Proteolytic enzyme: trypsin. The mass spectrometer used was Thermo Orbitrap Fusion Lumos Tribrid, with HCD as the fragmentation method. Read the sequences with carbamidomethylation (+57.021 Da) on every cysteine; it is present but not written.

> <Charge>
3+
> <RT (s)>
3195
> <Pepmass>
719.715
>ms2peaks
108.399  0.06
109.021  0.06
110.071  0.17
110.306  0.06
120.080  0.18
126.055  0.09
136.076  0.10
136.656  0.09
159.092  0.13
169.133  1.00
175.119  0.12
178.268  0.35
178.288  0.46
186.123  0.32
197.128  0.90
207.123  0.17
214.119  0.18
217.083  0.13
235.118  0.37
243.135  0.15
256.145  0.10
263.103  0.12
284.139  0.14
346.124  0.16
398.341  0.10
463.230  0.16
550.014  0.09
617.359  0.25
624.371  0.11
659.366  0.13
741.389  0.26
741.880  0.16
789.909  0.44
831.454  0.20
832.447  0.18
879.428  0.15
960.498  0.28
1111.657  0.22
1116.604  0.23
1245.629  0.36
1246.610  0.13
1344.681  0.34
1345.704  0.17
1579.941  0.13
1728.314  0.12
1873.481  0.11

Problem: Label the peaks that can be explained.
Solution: 175.119 [y1] | 617.359 [y5] | 831.454 [y7] | 960.498 [y8] | 1245.629 [y11] | 741.389 [y13^2] | 789.909 [y14^2] | 197.128 [b2] | 169.133 [a2] | 207.123 [internal PH-CO] | 217.083 [internal ES] | 235.118 [internal PH] | 243.135 [internal LE] | 256.145 [internal PW-CO] | 284.139 [internal PW] | 463.230 [internal PHVE] | 110.071 [imm H] | 159.092 [imm W]

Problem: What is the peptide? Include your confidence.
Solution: PVVPWPHVEGVEVDLESIR (confident, 99%)

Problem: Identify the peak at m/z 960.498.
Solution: The peak at m/z 960.498 comes from y8, that is, the last 8 residues (EVDLESIR), charge 1+.

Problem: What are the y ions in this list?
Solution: y1, y5, y7, y8, y11, y13 and y14.

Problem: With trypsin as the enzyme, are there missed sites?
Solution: No.